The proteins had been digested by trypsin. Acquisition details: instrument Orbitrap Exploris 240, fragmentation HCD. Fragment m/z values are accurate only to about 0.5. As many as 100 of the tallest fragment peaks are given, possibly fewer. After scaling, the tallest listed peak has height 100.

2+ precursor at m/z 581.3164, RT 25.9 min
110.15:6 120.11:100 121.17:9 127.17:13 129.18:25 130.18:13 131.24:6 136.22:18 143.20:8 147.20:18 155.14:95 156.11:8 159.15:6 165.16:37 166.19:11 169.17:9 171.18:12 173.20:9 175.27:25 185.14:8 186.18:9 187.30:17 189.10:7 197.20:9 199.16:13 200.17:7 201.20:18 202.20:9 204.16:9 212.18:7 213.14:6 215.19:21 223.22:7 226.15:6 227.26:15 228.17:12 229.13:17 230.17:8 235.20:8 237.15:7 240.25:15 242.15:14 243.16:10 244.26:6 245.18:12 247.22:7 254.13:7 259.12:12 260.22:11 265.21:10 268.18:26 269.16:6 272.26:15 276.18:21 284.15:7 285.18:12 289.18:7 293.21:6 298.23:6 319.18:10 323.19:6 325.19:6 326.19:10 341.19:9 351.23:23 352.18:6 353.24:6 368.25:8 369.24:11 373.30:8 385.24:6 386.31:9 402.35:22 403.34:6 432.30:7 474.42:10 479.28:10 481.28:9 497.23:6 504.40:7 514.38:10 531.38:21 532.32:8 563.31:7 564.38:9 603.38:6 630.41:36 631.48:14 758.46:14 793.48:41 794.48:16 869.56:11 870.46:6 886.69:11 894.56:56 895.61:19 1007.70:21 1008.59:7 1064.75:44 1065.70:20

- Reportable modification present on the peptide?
  No reportable modification.

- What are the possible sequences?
  PGLTYVELNR (confidence 0.99)

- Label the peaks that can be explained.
  127.17 a2; 136.22 imm Y; 155.14 b2; 175.27 y1; 240.25 a3; 268.18 b3; 272.26 y2-17; 289.18 y2; 351.23 b4-18; 352.18 b4-18 M+1; 369.24 b4; 385.24 y3-17; 402.35 y3; 403.34 y3 M+1; 514.38 b5-18 or y4-17; 531.38 y4; 532.32 b5; 630.41 y5; 793.48 y6; 794.48 y6 M+1; 894.56 y7; 895.61 y7 M+1; 1007.70 y8; 1008.59 y8 M+1; 1064.75 y9; 1065.70 y9 M+1

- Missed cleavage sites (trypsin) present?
  Zero missed sites.